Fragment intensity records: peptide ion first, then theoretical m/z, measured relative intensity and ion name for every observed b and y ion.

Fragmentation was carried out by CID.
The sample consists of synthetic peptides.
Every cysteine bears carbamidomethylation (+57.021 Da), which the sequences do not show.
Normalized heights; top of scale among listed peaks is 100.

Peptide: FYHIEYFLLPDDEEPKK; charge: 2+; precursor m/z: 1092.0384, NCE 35
372.261 (5) (y3+)
448.198 (10) (b3+)
479.230 (1) (y8++)
501.303 (3) (y4+)
557.274 (1) (b8++)
561.282 (6) (b4+)
592.314 (1) (y10++)
613.816 (1) (b9++)
630.346 (7) (y5+)
662.342 (2) (b10++)
690.325 (10) (b5+)
719.856 (1) (b11++)
745.373 (10) (y6+)
747.380 (1) (y12++)
777.369 (1) (b12++)
853.388 (16) (b6+)
860.400 (3) (y7+)
868.443 (1) (y14++)
906.412 (1) (b14++)
936.973 (24) (y15++)
954.938 (1) (b15++)
957.452 (100) (y8+)
1000.456 (24) (b7+)
1018.504 (4) (y16++)
1018.986 (4) (b16++)
1070.536 (43) (y9+)
1113.540 (38) (b8+)
1183.620 (18) (y10+)
1226.625 (77) (b9+)
1323.677 (1) (b10+)
1330.689 (21) (y11+)
1438.704 (4) (b11+)
1493.752 (19) (y12+)
1553.731 (5) (b12+)
1622.795 (17) (y13+)
1682.774 (3) (b13+)
1735.879 (5) (y14+)
1811.816 (9) (b14+)
1872.938 (1) (y15+)

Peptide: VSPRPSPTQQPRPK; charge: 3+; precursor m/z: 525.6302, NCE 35
187.108 (6) (b2+)
220.634 (1) (b4++)
244.166 (1) (y2+)
249.163 (2) (y4++)
269.161 (1) (b5++)
284.160 (1) (b3+)
312.677 (1) (b6++)
313.193 (1) (y5++)
361.203 (1) (b7++)
377.222 (2) (y6++)
400.267 (1) (y3+)
411.727 (3) (b8++)
427.746 (1) (y7++)
440.262 (2) (b4+)
475.756 (10) (b9++)
497.319 (45) (y4+)
519.788 (31) (y9++)
537.314 (1) (b5+)
539.786 (7) (b10++)
568.315 (3) (y10++)
588.312 (1) (b11++)
624.346 (4) (b6+)
625.378 (15) (y5+)
646.365 (1) (y11++)
666.363 (10) (b12++)
694.891 (100) (y12++)
721.399 (1) (b7+)
738.408 (22) (y13++)
753.437 (6) (y6+)
822.447 (6) (b8+)
854.484 (1) (y7+)
950.505 (4) (b9+)
951.537 (1) (y8+)
1038.569 (1) (y9+)
1078.564 (1) (b10+)
1135.622 (1) (y10+)

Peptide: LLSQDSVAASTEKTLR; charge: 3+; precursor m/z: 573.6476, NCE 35
175.119 (1) (y1+)
227.175 (8) (b2+)
259.176 (1) (y4++)
288.203 (1) (y2+)
314.207 (2) (b3+)
374.222 (1) (y6++)
389.251 (1) (y3+)
417.738 (1) (y7++)
442.266 (1) (b4+)
453.256 (1) (y8++)
488.775 (4) (y9++)
517.346 (1) (y4+)
538.309 (4) (y10++)
557.293 (4) (b5+)
581.825 (5) (y11++)
639.338 (12) (y12++)
646.388 (2) (y5+)
703.368 (10) (y13++)
716.370 (2) (b14++)
743.393 (1) (b7+)
746.884 (100) (y14++)
747.436 (90) (y6+)
772.912 (2) (b15++)
803.426 (6) (y15++)
814.430 (1) (b8+)
834.468 (1) (y7+)
885.468 (4) (b9+)
905.505 (1) (y8+)
972.500 (1) (b10+)
976.542 (1) (y9+)
1073.547 (1) (b11+)
1162.643 (1) (y11+)
1202.590 (1) (b12+)
1277.670 (1) (y12+)
1405.728 (1) (y13+)

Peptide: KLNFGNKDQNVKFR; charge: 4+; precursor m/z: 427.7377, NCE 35
175.119 (1) (y1+)
183.788 (1) (y4+++)
242.186 (1) (b2+)
252.152 (1) (b4++)
268.157 (1) (b7+++)
275.179 (2) (y4++)
280.663 (1) (b5++)
302.831 (1) (y7+++)
306.500 (1) (b8+++)
322.187 (7) (y2+)
332.200 (1) (y5++)
345.530 (4) (y8+++)
349.186 (1) (b9+++)
356.229 (1) (b3+)
383.544 (2) (y9+++)
396.230 (13) (y6++)
401.732 (1) (b7++)
402.551 (2) (y10+++)
420.223 (1) (b11+++)
450.282 (24) (y3+)
451.574 (13) (y11+++)
453.743 (12) (y7++)
459.246 (6) (b8++)
489.588 (31) (y12+++)
503.298 (1) (b4+)
511.944 (1) (b13+++)
517.791 (6) (y8++)
523.275 (1) (b9++)
527.283 (100) (y13+++)
549.351 (3) (y4+)
560.319 (1) (b5+)
574.812 (5) (y9++)
580.296 (2) (b10++)
603.323 (5) (y10++)
629.831 (1) (b11++)
663.394 (1) (y5+)
674.362 (1) (b6+)
676.857 (7) (y11++)
693.878 (1) (b12++)
733.879 (3) (y12++)
767.412 (1) (b13++)
790.421 (1) (y13++)
791.452 (1) (y6+)
802.457 (1) (b7+)
906.479 (1) (y7+)
917.484 (1) (b8+)
1034.574 (1) (y8+)
1148.617 (1) (y9+)

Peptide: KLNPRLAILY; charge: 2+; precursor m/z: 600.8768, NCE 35
182.081 (3) (y1+)
242.186 (2) (b2+)
295.165 (9) (y2+)
305.195 (1) (b5++)
356.229 (5) (b3+)
361.737 (1) (b6++)
374.739 (1) (y6++)
397.256 (3) (b7++)
408.249 (1) (y3+)
423.266 (1) (y7++)
453.798 (34) (b8++)
479.286 (1) (y4+)
480.287 (1) (y8++)
510.340 (100) (b9++)
536.829 (1) (y9++)
592.370 (20) (y5+)
609.383 (2) (b5+)
722.467 (2) (b6+)
748.472 (1) (y6+)
793.504 (6) (b7+)
845.524 (24) (y7+)
906.588 (25) (b8+)
959.567 (28) (y8+)
1019.672 (9) (b9+)
1072.651 (26) (y9+)

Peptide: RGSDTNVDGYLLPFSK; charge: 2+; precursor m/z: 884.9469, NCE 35
301.162 (1) (b3+)
381.213 (3) (y3+)
416.189 (12) (b4+)
423.191 (1) (b8++)
451.702 (1) (b9++)
478.266 (56) (y4+)
517.237 (1) (b5+)
520.277 (1) (y9++)
533.233 (2) (b10++)
589.775 (2) (b11++)
591.350 (10) (y5+)
631.279 (2) (b6+)
646.318 (1) (b12++)
677.356 (1) (y12++)
704.434 (4) (y6+)
730.348 (4) (b7+)
734.870 (1) (y13++)
768.378 (1) (b14++)
778.386 (2) (y14++)
806.896 (1) (y15++)
811.894 (1) (b15++)
845.375 (46) (b8+)
867.497 (9) (y7+)
902.396 (3) (b9+)
924.519 (29) (y8+)
1039.546 (4) (y9+)
1065.460 (10) (b10+)
1138.614 (1) (y10+)
1178.544 (22) (b11+)
1252.657 (1) (y11+)
1291.628 (100) (b12+)
1353.705 (13) (y12+)
1388.680 (1) (b13+)
1468.732 (1) (y13+)
1535.749 (6) (b14+)
1555.764 (1) (y14+)
1612.785 (1) (y15+)
1622.781 (3) (b15+)

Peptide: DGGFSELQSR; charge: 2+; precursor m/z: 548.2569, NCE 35
173.056 (3) (b2+)
175.119 (2) (y1+)
230.077 (14) (b3+)
262.151 (21) (y2+)
360.188 (1) (y6++)
377.146 (26) (b4+)
390.210 (28) (y3+)
433.722 (11) (y7++)
462.233 (8) (y8++)
464.178 (11) (b5+)
490.743 (3) (y9++)
503.294 (37) (y4+)
593.220 (14) (b6+)
632.336 (27) (y5+)
706.304 (15) (b7+)
719.368 (100) (y6+)
834.363 (16) (b8+)
866.437 (10) (y7+)
921.395 (4) (b9+)
923.458 (2) (y8+)

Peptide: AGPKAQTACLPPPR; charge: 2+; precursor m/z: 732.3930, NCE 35
226.119 (15) (b3+)
272.172 (4) (y2+)
354.214 (10) (b4+)
363.201 (1) (b8++)
369.224 (13) (y3+)
425.251 (11) (b5+)
443.216 (2) (b9++)
456.242 (1) (y8++)
466.277 (100) (y4+)
520.271 (3) (y9++)
548.284 (1) (b11++)
553.309 (8) (b6+)
555.790 (1) (y10++)
579.361 (13) (y5+)
619.837 (5) (y11++)
645.337 (1) (b13++)
654.357 (8) (b7+)
668.364 (73) (y12++)
696.874 (11) (y13++)
725.394 (7) (b8+)
739.392 (13) (y6+)
810.429 (25) (y7+)
885.425 (7) (b9+)
911.477 (39) (y8+)
998.509 (65) (b10+)
1039.535 (51) (y9+)
1095.562 (11) (b11+)
1110.572 (53) (y10+)
1192.614 (2) (b12+)
1238.667 (5) (y11+)
1289.667 (2) (b13+)
1335.720 (1) (y12+)
1392.742 (1) (y13+)

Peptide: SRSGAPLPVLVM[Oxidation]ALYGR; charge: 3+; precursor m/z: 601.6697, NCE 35
175.119 (1) (y1+)
198.106 (1) (y3++)
230.119 (1) (b5++)
232.140 (20) (y2+)
244.140 (1) (b2+)
278.646 (1) (b6++)
290.166 (1) (y5++)
331.172 (1) (b3+)
335.188 (1) (b7++)
363.684 (2) (y6++)
383.714 (5) (b8++)
388.194 (1) (b4+)
395.204 (59) (y3+)
413.218 (6) (y7++)
433.248 (7) (b9++)
459.231 (1) (b5+)
469.760 (5) (y8++)
489.790 (15) (b10++)
508.288 (13) (y4+)
519.294 (1) (y9++)
539.324 (24) (b11++)
556.284 (2) (b6+)
567.821 (13) (y10++)
579.325 (13) (y5+)
612.842 (12) (b12++)
624.363 (1) (y11++)
648.361 (28) (b13++)
669.368 (16) (b7+)
672.889 (1) (y12++)
704.903 (100) (b14++)
708.408 (1) (y13++)
726.360 (15) (y6+)
736.918 (1) (y14++)
766.421 (1) (b8+)
780.434 (1) (y15++)
786.434 (85) (b15++)
814.945 (12) (b16++)
825.429 (15) (y7+)
858.485 (1) (y16++)
865.489 (7) (b9+)
938.513 (5) (y8+)
978.573 (4) (b10+)
1037.581 (1) (y9+)
1077.641 (2) (b11+)
1134.634 (1) (y10+)
1224.677 (1) (b12+)
1408.798 (1) (b14+)

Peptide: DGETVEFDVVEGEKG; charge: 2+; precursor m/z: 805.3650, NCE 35
302.098 (5) (b3+)
333.177 (1) (y3+)
359.193 (1) (y7++)
390.198 (16) (y4+)
403.146 (7) (b4+)
490.240 (1) (y9++)
502.214 (14) (b5+)
519.241 (32) (y5+)
604.296 (1) (y11++)
618.309 (25) (y6+)
631.257 (16) (b6+)
654.820 (2) (y12++)
717.378 (12) (y7+)
719.341 (4) (y13++)
767.849 (6) (b14++)
778.325 (14) (b7+)
832.405 (30) (y8+)
893.352 (10) (b8+)
979.473 (48) (y9+)
992.421 (19) (b9+)
1091.489 (27) (b10+)
1108.516 (100) (y10+)
1207.584 (20) (y11+)
1220.532 (17) (b11+)
1277.553 (2) (b12+)
1308.632 (15) (y12+)
1406.596 (28) (b13+)
1437.674 (1) (y13+)

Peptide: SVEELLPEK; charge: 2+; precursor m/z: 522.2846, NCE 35
147.113 (1) (y1+)
187.108 (18) (b2+)
276.155 (1) (y2+)
300.192 (1) (y5++)
316.150 (6) (b3+)
364.713 (1) (y6++)
373.208 (88) (y3+)
429.234 (22) (y7++)
445.193 (11) (b4+)
478.769 (2) (y8++)
486.292 (59) (y4+)
558.277 (36) (b5+)
599.376 (14) (y5+)
671.361 (49) (b6+)
728.419 (21) (y6+)
768.414 (1) (b7+)
857.461 (100) (y7+)
897.456 (5) (b8+)
956.530 (1) (y8+)

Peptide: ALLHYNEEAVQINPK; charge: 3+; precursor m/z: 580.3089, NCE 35
185.128 (1) (b2+)
218.139 (1) (b4++)
244.166 (5) (y2+)
298.213 (1) (b3+)
300.179 (4) (y5++)
349.713 (9) (y6++)
358.208 (12) (y3+)
385.232 (3) (y7++)
421.214 (2) (b7++)
435.271 (2) (b4+)
449.753 (4) (y8++)
471.293 (28) (y4+)
485.735 (17) (b8++)
514.275 (6) (y9++)
521.254 (33) (b9++)
570.788 (100) (b10++)
571.296 (100) (y10++)
598.335 (1) (b5+)
599.351 (36) (y5+)
634.817 (30) (b11++)
652.828 (1) (y11++)
691.359 (13) (b12++)
698.420 (16) (y6+)
712.378 (2) (b6+)
721.357 (1) (y12++)
748.381 (13) (b13++)
769.457 (20) (y7+)
777.899 (4) (y13++)
796.907 (3) (b14++)
834.441 (1) (y14++)
841.420 (3) (b7+)
898.499 (2) (y8+)
970.463 (6) (b8+)
1027.542 (1) (y9+)
1041.500 (16) (b9+)
1140.568 (4) (b10+)
1141.585 (2) (y10+)
1268.627 (1) (b11+)